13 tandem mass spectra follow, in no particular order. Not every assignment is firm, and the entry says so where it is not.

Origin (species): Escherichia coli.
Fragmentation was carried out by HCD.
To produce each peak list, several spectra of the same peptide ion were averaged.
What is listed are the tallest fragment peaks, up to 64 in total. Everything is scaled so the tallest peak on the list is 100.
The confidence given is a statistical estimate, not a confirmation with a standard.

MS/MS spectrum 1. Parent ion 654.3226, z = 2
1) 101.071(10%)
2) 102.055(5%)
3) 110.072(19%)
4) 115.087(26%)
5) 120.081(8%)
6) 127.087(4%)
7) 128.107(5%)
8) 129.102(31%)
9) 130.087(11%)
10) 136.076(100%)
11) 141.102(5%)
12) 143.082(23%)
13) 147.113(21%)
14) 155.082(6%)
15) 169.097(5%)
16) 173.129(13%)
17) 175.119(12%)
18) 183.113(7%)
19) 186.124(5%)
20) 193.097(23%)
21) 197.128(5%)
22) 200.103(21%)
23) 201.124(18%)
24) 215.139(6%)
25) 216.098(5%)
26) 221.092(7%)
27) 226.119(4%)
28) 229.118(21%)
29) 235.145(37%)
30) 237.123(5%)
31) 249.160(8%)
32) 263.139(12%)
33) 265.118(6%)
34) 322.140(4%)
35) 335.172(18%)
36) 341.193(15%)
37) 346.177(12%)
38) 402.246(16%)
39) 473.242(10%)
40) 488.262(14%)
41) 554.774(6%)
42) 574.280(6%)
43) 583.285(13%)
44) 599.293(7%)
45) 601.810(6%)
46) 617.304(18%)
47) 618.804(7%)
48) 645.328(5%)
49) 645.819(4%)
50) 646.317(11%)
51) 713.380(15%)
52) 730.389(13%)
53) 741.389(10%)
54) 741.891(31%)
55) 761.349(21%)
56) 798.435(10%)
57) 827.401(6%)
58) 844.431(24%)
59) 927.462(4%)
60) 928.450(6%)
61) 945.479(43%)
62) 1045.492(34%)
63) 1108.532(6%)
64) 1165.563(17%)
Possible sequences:
1. AAGYTNIEFHKG (high, 99%)
Explained intensity: 52%
Bond coverage: 9 of 11
Species: Escherichia coli
Order taken from the database: H10-G12
Fragment matches: y3 341.193, y4 488.262, y5 617.304, y6 730.389, y7 844.431, y8 945.479, y8²⁺ 473.242, y9 1108.532, y9²⁺ 554.774, y10 1165.563, y10²⁺ 583.285, y11²⁺ 618.804, b2 143.082, b3 200.103, y2-H2O 186.124, y5-H2O 599.293, y7-NH3 827.401, y8-H2O 927.462, y8-NH3 928.450, y10-H2O²⁺ 574.280, a2 115.087, GY-CO internal 193.097, TN internal 216.098, GY internal 221.092, YT-CO internal 237.123, YT internal 265.118, GYT internal 322.140, imm E 102.055, imm H 110.072, imm F 120.081, imm Y 136.076

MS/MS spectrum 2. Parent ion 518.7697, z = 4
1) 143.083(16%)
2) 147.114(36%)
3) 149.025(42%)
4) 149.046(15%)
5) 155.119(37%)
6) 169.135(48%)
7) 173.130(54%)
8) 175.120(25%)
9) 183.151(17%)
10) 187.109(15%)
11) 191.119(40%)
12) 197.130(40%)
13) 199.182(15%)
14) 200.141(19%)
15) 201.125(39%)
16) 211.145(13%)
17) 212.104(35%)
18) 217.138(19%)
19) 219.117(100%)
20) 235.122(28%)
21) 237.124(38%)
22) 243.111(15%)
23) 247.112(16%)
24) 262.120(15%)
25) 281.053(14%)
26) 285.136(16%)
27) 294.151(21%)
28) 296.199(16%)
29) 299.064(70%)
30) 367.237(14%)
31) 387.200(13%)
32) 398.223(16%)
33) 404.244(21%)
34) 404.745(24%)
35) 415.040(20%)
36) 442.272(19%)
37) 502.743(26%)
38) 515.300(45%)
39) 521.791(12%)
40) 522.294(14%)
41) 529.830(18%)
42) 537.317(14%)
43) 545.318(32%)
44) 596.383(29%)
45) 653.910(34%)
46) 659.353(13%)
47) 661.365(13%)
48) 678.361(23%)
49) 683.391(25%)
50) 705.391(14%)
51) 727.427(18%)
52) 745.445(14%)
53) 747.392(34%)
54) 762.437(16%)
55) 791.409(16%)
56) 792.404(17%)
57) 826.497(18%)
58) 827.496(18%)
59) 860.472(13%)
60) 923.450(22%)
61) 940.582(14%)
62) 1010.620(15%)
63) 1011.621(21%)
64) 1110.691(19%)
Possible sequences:
1. AAFNQMVQGHKLPAWVM[+15.9949]K (fairly high, 90%)
Explained intensity: 13%
Bond coverage: 6 of 17
Species: Escherichia coli
Order taken from the database: F3-M6, V7-K11, P13-V16
Fragment matches: y1 147.114, y2 294.151, y6 747.392, y7 860.472, y12²⁺ 705.391, b2 143.083, y4-CH4SO 515.300, y6-CH4SO 683.391

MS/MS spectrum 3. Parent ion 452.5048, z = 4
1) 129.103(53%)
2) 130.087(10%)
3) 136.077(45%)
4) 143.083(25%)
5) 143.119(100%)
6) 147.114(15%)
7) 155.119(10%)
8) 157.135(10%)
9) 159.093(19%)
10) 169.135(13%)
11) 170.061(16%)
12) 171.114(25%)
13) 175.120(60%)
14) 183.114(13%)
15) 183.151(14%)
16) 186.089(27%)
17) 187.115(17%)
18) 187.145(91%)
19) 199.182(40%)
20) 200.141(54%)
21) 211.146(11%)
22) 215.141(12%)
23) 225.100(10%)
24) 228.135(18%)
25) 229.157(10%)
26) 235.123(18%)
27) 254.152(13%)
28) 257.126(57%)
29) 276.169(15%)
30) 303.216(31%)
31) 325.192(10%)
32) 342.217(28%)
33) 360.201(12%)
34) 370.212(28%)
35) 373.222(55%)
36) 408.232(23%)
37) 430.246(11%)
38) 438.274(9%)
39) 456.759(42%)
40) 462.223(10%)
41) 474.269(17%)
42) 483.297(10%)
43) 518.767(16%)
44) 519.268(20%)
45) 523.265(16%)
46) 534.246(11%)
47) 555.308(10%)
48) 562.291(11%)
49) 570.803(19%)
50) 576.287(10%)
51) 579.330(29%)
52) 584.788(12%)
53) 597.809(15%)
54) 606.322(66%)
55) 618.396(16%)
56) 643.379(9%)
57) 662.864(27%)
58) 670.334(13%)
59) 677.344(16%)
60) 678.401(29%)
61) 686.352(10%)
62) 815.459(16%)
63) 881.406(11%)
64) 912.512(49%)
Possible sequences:
1. AANILIANNPHVFEKR (high, 99%)
Explained intensity: 36%
Bond coverage: 12 of 15
Species: Escherichia coli
Order taken from the database: F13-E14
Fragment matches: y1 175.120, y2 303.216, y4 579.330, y5 678.401, y6 815.459, y6²⁺ 408.232, y7 912.512, y7²⁺ 456.759, y9²⁺ 570.803, y10²⁺ 606.322, y11²⁺ 662.864, b2 143.083, b3 257.126, b4 370.212, b5 483.297, y10-NH3²⁺ 597.809, a4 342.217

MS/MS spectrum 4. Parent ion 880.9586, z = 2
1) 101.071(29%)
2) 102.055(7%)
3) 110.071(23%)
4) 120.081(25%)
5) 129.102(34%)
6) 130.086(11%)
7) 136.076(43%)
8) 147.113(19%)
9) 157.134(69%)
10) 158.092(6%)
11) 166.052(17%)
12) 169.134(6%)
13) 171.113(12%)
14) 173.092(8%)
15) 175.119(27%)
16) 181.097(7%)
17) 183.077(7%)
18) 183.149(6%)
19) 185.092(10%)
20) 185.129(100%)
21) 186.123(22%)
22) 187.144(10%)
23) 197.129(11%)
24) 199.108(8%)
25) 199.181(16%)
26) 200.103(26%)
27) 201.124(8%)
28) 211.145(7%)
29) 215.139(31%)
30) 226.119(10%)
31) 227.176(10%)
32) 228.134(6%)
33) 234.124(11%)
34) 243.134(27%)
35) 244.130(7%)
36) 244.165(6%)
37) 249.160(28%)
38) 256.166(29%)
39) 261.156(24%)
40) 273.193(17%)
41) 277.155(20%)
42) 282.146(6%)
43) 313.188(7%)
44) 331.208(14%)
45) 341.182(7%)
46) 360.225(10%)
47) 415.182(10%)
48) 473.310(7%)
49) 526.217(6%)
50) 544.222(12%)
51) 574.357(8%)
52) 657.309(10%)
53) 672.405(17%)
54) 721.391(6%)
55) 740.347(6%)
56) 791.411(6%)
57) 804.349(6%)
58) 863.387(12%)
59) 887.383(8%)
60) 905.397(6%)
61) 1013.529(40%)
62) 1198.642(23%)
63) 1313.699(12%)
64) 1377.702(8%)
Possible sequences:
1. ALAQPTTDELM[+15.9949]TLVNK (high, 99%)
Explained intensity: 40%
Bond coverage: 9 of 15
Species: Escherichia coli
Order taken from the database: A1-L2, P5-L10
Fragment matches: y1 147.113, y2 261.156, y3 360.225, y4 473.310, y5 574.357, y6 721.391, y12 1377.702, b2 185.129, b3 256.166, y1-H2O 129.102, y1-NH3 130.086, y2-NH3 244.130, y12-CH4SO 1313.699, a2 157.134, LAQ internal 313.188, PTTD internal 415.182, PTTDE internal 544.222, PTTDEL internal 657.309, imm Q 101.071, imm E 102.055

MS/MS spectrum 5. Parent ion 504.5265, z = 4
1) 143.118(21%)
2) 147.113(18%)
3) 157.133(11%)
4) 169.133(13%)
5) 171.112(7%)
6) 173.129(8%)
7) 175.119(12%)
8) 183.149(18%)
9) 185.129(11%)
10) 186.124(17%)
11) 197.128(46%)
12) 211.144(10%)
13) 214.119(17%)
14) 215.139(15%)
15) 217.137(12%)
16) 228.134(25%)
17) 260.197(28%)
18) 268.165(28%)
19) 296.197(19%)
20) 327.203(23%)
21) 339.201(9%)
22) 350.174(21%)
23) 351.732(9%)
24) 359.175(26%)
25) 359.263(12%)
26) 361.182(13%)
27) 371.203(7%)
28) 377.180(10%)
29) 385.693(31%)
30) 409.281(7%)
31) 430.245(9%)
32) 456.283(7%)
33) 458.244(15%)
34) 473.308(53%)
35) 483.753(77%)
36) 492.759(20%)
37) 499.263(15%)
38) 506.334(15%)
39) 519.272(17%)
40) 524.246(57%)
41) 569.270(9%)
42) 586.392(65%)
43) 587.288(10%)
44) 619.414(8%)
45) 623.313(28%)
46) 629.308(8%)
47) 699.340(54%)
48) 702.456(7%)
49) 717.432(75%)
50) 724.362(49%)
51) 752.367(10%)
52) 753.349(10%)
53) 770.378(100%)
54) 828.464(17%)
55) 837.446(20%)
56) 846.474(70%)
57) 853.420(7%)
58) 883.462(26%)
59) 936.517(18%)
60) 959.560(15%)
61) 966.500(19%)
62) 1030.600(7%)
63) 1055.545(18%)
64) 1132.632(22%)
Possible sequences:
1. AGNKGAEAALTALEMIN[+0.9840]VLK (medium, 75%)
2. AGN[+0.9840]KGAEAALTALEMINVLK (very low, 20%)
Species: Escherichia coli
Fragment matches (first sequence): y1 147.113, y2 260.197, y3 359.263, y10 1132.632, b4 371.203, b6 499.263, b8 699.340, b8²⁺ 350.174, b9 770.378, b9²⁺ 385.693, b10 883.462, b11²⁺ 492.759, b12 1055.545, y4-H2O 456.283, b9-H2O 752.367, b9-NH3 753.349, b9-NH3²⁺ 377.180, b11-H2O 966.500, b11-H2O²⁺ 483.753, b12-H2O²⁺ 519.272

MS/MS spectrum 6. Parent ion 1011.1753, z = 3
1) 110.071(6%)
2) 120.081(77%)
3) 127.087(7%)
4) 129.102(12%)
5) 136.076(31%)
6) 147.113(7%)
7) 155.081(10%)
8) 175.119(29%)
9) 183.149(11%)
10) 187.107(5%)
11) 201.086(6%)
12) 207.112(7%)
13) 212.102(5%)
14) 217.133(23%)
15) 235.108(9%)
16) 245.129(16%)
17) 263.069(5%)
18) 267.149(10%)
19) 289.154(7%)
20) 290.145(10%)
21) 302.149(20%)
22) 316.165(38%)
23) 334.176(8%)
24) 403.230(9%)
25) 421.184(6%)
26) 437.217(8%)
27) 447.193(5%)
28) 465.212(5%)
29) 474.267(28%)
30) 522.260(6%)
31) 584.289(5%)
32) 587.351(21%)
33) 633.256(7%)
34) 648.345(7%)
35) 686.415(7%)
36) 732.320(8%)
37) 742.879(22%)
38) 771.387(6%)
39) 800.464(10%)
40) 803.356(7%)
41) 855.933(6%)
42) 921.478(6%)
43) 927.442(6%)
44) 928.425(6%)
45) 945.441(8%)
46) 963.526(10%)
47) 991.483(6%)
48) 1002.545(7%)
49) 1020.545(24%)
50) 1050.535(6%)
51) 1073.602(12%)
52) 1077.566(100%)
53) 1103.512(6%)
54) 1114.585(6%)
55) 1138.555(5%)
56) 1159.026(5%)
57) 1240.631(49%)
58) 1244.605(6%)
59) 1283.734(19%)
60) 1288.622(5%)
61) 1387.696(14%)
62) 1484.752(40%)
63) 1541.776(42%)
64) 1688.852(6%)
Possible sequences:
1. AEVM[+15.9949]DAVAPGGLGGTYAGN[+0.9840]PIAC[+57.0215]VAALEVLK (fairly high, 90%)
Explained intensity: 12%
Bond coverage: 8 of 30
Species: Escherichia coli
Order taken from the database: A1-E2, V3-M4, D5-A6, P9-N19, P20-I21, A22-L30
Fragment matches: y1 147.113, y10 1073.602, y12 1283.734, b2 201.086, b4 447.193, b6 633.256, b7 732.320, b8 803.356, y1-H2O 129.102, imm Y 136.076

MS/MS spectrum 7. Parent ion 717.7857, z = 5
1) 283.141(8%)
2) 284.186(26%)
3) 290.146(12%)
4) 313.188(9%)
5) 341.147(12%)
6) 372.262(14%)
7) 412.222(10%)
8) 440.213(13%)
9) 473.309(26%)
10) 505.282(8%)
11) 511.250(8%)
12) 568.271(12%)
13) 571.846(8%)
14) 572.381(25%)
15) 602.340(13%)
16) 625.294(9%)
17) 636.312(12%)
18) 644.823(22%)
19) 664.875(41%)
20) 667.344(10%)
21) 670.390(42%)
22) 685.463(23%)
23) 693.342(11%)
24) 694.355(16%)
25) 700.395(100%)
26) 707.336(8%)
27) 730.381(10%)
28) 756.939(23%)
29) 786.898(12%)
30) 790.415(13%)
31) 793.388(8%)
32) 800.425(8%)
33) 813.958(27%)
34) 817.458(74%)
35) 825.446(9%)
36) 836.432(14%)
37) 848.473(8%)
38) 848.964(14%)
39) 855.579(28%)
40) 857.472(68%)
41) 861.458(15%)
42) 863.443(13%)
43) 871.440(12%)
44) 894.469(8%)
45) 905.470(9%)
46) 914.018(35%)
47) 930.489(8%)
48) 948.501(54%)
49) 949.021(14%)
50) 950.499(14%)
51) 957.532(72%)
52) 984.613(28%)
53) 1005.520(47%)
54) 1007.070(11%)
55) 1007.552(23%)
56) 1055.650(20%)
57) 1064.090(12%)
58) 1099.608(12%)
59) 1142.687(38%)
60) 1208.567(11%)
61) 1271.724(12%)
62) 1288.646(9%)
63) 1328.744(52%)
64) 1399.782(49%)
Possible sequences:
1. AAGLKTQFMGPEGVANVSLSNIAGESAEGLLVTKPK (high, 99%)
Explained intensity: 79%
Bond coverage: 24 of 35
Species: Escherichia coli
Order taken from the database: A1-L4, K5-Q7, P11-G13, E28-L30, K34-K36
Fragment matches: y3 372.262, y4 473.309, y5 572.381, y6 685.463, y9 984.613, y10 1055.650, y11 1142.687, y11²⁺ 571.846, y12 1271.724, y13 1328.744, y13²⁺ 664.875, y14 1399.782, y14²⁺ 700.395, y15²⁺ 756.939, y16²⁺ 813.958, y17²⁺ 857.472, y18²⁺ 914.018, y19²⁺ 957.532, y20²⁺ 1007.070, y21²⁺ 1064.090, y22²⁺ 1099.608, b4 313.188, b7 670.390, b8 817.458, b9 948.501, b10 1005.520, b13 1288.646, b13²⁺ 644.823, b14²⁺ 694.355, b16²⁺ 786.898, b17²⁺ 836.432, y17-H2O²⁺ 848.473, y17-NH3²⁺ 848.964, y19-NH3²⁺ 949.021, b8-NH3 800.425, b9-H2O 930.489, b13-NH3²⁺ 636.312, b18-NH3²⁺ 871.440, GPEG internal 341.147, KTQF internal 505.282, PEGVAN internal 568.271

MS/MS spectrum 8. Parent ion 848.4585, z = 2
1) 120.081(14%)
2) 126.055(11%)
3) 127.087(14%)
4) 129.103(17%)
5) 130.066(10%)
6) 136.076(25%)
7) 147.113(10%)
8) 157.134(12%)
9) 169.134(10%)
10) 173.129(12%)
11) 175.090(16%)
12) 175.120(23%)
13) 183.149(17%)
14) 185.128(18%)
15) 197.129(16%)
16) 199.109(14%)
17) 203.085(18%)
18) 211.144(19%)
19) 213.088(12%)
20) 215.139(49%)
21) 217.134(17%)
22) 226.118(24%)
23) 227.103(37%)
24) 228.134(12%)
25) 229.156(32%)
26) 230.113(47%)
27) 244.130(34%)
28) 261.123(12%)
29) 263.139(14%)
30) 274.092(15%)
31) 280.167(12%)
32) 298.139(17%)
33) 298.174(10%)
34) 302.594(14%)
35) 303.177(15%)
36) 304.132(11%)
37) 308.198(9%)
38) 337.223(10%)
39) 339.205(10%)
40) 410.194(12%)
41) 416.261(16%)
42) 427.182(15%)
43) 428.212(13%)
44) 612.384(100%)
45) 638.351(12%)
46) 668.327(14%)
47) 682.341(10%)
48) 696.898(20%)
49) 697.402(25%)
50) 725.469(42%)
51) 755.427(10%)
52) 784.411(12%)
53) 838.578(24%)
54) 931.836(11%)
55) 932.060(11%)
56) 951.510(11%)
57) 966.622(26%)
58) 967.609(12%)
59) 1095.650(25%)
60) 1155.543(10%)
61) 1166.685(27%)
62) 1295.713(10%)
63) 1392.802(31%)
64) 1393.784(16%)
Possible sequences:
1. AMTPEAEQLLPVLQR (high, 99%)
Explained intensity: 40%
Bond coverage: 11 of 14
Order taken from the database: A1-M2, Q8-L9, P11-V12
Fragment matches: y1 175.120, y2 303.177, y3 416.261, y5 612.384, y6 725.469, y8 966.622, y9 1095.650, y10 1166.685, y11 1295.713, y12 1392.802, y12²⁺ 696.898, b2 203.085, b3 304.132, a2 175.090, PEA internal 298.139, PEAE internal 427.182, PEAEQL internal 668.327, y12²⁺+i 697.402, y8+i 967.609, y12+i 1393.784

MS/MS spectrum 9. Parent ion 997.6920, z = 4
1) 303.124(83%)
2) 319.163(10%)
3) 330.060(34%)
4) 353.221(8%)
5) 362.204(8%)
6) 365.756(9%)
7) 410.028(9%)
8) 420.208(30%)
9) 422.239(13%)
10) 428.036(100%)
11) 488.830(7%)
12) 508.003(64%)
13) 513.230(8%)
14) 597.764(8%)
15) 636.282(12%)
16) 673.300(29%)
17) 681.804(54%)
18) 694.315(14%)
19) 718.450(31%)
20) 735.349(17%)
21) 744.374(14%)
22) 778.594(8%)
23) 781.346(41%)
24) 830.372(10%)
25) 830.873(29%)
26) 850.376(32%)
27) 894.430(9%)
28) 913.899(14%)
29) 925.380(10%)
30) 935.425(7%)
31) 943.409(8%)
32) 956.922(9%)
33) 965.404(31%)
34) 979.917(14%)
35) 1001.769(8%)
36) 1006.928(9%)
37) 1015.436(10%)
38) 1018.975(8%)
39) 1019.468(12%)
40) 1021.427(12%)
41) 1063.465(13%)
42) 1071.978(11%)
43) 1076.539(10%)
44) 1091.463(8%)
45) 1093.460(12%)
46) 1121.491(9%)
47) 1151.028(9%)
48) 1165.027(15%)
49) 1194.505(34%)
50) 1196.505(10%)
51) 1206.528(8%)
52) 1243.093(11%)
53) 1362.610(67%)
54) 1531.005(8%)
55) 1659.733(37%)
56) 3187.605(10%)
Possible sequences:
1. ALMTGDSDFLATSHNSHN[+0.9840]ELWPAEPATQDDVTDTGDK (low, 55%)
2. ALMTGDSDFLATSHN[+0.9840]SHNELWPAEPATQDDVTDTGDK (very low, 35%)
Fragment matches (first sequence): y3 319.163, y4 420.208, y6 636.282, y7 735.349, y8 850.376, y9 965.404, y10 1093.460, y11 1194.505, y11²⁺ 597.764, y13 1362.610, y13²⁺ 681.804, y16 1659.733, y16²⁺ 830.372, b15²⁺ 781.346, b19²⁺ 1015.436, b20²⁺ 1071.978, b21²⁺ 1165.027, y13-NH3²⁺ 673.300, b19-NH3²⁺ 1006.928, b20-NH3²⁺ 1063.465, PATQD internal 513.230

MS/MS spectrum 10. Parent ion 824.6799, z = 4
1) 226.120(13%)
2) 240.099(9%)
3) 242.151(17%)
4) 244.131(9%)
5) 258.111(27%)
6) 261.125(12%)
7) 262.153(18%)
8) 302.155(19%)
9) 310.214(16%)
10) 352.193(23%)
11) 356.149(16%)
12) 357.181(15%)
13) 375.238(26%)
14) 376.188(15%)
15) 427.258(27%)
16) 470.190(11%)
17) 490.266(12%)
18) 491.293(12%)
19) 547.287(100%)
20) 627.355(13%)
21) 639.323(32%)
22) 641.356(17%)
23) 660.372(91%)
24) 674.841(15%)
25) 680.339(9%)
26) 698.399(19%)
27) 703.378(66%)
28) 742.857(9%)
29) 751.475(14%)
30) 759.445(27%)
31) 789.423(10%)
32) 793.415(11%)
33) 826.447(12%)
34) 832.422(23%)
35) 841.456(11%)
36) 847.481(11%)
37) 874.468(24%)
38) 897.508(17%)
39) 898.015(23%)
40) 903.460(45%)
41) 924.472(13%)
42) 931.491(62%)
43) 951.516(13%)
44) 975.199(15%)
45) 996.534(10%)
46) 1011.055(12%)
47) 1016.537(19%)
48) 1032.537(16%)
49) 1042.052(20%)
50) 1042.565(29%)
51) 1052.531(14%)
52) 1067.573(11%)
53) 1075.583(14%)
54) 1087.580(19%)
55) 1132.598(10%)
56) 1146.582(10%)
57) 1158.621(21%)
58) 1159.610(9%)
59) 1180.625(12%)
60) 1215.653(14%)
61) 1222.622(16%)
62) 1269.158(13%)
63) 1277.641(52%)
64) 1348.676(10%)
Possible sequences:
1. AKPVLLEPIM[+15.9949]KVEVETPEEN[+0.9840]TGDVIGDLSR (fairly high, 90%)
Explained intensity: 37%
Bond coverage: 11 of 29
Species: Escherichia coli
Order taken from the database: A1-E7, P8-T16, P17-N20, S29-R30
Fragment matches: y2 262.153, y3 375.238, y4 490.266, y5 547.287, y6 660.372, y7 759.445, y8 874.468, y9 931.491, y10 1032.537, b7 751.475, b16²⁺ 897.508, b20²⁺ 1132.598, b23²⁺ 1269.158, y14-H2O²⁺ 742.857, PVL internal 310.214, PEE internal 356.149, b16²⁺+i 898.015

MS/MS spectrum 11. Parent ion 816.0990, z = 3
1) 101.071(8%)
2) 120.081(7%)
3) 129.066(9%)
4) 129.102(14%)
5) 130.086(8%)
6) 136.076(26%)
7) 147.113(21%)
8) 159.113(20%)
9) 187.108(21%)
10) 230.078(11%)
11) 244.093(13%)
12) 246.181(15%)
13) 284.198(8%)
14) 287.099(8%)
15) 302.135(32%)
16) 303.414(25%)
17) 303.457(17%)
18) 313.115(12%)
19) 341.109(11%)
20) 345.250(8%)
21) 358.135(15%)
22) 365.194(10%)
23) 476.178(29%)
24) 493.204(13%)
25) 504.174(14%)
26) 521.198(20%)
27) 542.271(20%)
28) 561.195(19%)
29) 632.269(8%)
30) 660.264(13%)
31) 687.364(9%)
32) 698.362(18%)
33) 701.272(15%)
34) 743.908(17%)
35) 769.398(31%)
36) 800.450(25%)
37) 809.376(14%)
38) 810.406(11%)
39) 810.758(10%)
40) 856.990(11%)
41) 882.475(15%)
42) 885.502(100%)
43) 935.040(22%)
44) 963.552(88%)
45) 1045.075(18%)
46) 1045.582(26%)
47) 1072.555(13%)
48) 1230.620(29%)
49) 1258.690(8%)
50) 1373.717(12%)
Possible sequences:
1. AGDNYGVGLLIDESALERVEVVK (high, 99%)
Explained intensity: 62%
Bond coverage: 14 of 22
Order taken from the database: A1-G2, E13-E20
Fragment matches: y1 147.113, y2 246.181, y3 345.250, y11 1258.690, y12 1373.717, y12²⁺ 687.364, y13²⁺ 743.908, y14²⁺ 800.450, y15²⁺ 856.990, y16²⁺ 885.502, y17²⁺ 935.040, y18²⁺ 963.552, y19²⁺ 1045.075, b2 129.066, b3 244.093, b4 358.135, b5 521.198, y1-H2O 129.102, y1-NH3 130.086, b4-NH3 341.109, b5-NH3 504.174, b6-NH3 561.195, b7-NH3 660.264, a2 101.071, a5 493.204, DN internal 230.078, GLL internal 284.198, GDN internal 287.099, imm Y 136.076, y19²⁺+i 1045.582

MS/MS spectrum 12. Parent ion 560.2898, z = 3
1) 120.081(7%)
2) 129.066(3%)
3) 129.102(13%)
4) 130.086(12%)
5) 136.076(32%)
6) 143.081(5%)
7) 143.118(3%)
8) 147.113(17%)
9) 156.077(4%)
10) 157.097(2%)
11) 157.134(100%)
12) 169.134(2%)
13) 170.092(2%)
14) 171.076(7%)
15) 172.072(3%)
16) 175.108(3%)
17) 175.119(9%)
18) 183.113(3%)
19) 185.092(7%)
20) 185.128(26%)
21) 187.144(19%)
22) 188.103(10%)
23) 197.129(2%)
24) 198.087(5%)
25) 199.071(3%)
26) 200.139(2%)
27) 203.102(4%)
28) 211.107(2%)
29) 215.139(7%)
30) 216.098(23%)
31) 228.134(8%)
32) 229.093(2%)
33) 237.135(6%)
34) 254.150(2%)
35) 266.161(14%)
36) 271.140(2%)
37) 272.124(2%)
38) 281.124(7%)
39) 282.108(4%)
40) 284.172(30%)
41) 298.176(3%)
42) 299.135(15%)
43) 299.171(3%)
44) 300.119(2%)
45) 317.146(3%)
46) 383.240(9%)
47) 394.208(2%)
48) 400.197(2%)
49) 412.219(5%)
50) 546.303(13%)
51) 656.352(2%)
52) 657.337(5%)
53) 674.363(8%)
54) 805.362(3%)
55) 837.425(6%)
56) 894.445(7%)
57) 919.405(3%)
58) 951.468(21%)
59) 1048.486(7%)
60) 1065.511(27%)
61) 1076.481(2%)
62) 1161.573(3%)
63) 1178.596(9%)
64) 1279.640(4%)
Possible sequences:
1. ALNTTLNGGYQYVHK (high, 99%)
Explained intensity: 84%
Bond coverage: 13 of 14
Order taken from the database: A1-L2
Fragment matches: y1 147.113, y2 284.172, y3 383.240, y4 546.303, y5 674.363, y6 837.425, y7 894.445, y8 951.468, y9 1065.511, y10 1178.596, y11 1279.640, b2 185.128, b3 299.171, y1-H2O 129.102, y1-NH3 130.086, y2-H2O 266.161, y5-NH3 657.337, y9-NH3 1048.486, y10-NH3 1161.573, a2 157.134, NG internal 172.072, TT-CO internal 175.108, TT-H2O internal 185.092, TL-CO internal 187.144, NT-CO internal 188.103, TL-H2O internal 197.129, NT-H2O internal 198.087, LN-CO internal 200.139, TT internal 203.102, TL internal 215.139, NT internal 216.098, LN internal 228.134, NGG internal 229.093, VH internal 237.135, NTT-H2O internal 299.135, NTT internal 317.146, YVH internal 400.197, imm Y 136.076

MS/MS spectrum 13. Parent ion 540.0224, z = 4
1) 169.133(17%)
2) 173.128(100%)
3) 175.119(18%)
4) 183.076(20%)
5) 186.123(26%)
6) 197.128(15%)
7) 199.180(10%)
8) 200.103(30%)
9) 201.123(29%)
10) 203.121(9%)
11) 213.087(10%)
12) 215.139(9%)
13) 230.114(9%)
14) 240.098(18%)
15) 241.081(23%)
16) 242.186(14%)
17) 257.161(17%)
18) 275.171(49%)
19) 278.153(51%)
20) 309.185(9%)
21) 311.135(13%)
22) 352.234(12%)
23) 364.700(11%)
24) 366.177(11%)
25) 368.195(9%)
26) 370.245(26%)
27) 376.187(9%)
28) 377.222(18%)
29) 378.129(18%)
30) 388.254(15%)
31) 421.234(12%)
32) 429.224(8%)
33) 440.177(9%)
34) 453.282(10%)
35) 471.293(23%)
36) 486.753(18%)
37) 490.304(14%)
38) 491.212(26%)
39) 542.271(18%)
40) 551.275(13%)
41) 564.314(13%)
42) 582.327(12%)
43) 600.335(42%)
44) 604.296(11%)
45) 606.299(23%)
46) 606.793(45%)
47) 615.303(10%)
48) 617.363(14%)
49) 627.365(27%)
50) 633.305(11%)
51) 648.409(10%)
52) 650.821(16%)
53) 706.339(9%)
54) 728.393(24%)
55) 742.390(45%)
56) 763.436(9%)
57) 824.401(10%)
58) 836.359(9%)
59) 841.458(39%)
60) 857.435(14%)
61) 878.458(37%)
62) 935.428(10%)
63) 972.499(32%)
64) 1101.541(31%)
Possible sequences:
1. AGKITEQEAQEMVDHLVMK (high, 99%)
Explained intensity: 57%
Bond coverage: 15 of 18
Species: Escherichia coli
Order taken from the database: A1-K3, M18-K19
Fragment matches: y2 278.153, y3 377.222, y4 490.304, y5 627.365, y6 742.390, y7 841.458, y7²⁺ 421.234, y8 972.499, y8²⁺ 486.753, y9 1101.541, y9²⁺ 551.275, y10²⁺ 615.303, y11²⁺ 650.821, b3 257.161, b4 370.245, b5 471.293, b6 600.335, b7 728.393, b7²⁺ 364.700, b8 857.435, b8²⁺ 429.224, y9-H2O²⁺ 542.271, y10-H2O²⁺ 606.299, y10-NH3²⁺ 606.793, y12-H2O²⁺ 706.339, b4-H2O 352.234, b5-H2O 453.282, b6-H2O 582.327, GK internal 186.123, IT-H2O internal 197.128, AQ internal 200.103, IT internal 215.139, KI internal 242.186, DHL internal 366.177